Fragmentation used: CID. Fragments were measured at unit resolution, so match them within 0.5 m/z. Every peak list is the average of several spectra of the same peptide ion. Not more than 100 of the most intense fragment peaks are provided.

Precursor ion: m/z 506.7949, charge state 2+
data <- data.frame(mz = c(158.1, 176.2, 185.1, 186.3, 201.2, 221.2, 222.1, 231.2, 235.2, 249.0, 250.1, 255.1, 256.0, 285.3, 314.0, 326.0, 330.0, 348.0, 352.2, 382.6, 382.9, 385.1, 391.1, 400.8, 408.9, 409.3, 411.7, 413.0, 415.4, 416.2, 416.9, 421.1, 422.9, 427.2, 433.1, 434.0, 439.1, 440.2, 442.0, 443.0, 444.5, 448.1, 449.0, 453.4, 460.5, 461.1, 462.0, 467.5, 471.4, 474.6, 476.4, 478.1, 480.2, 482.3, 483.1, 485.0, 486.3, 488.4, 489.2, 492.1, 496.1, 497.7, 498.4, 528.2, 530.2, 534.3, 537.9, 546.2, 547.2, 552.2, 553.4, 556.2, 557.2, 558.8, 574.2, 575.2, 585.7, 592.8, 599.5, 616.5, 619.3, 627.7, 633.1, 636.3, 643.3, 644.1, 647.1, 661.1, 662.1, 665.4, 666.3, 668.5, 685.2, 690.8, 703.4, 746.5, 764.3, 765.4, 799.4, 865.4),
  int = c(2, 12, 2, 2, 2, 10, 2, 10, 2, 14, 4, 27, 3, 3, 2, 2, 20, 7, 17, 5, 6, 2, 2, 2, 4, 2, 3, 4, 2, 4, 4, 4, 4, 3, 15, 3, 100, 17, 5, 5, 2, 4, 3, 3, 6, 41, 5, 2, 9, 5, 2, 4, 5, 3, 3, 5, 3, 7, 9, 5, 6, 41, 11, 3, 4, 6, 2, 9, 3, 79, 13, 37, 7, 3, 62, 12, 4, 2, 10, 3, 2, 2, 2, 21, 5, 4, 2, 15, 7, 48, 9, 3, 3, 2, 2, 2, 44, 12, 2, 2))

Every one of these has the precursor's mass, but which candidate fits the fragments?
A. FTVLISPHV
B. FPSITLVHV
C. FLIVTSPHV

A, i.e. FTVLISPHV.

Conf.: 99%
Matched peaks: 255.1 is y2; 352.2 is y3; 439.1 is y4; 552.2 is y5; 665.4 is y6; 764.3 is y7; 249.0 is b2; 348.0 is b3; 461.1 is b4; 574.2 is b5; 661.1 is b6; 421.1 is y4-H2O; 330.0 is b3-H2O; 556.2 is b5-H2O; 643.3 is b6-H2O; 221.2 is a2; 546.2 is a5; 433.1 is y8²⁺ or a4; 497.7 is parent-H2O²⁺; 440.2 is y4+i; 462.0 is b4+i; 557.2 is b5-H2O+i; 575.2 is b5+i; 662.1 is b6+i; 666.3 is y6+i; 765.4 is y7+i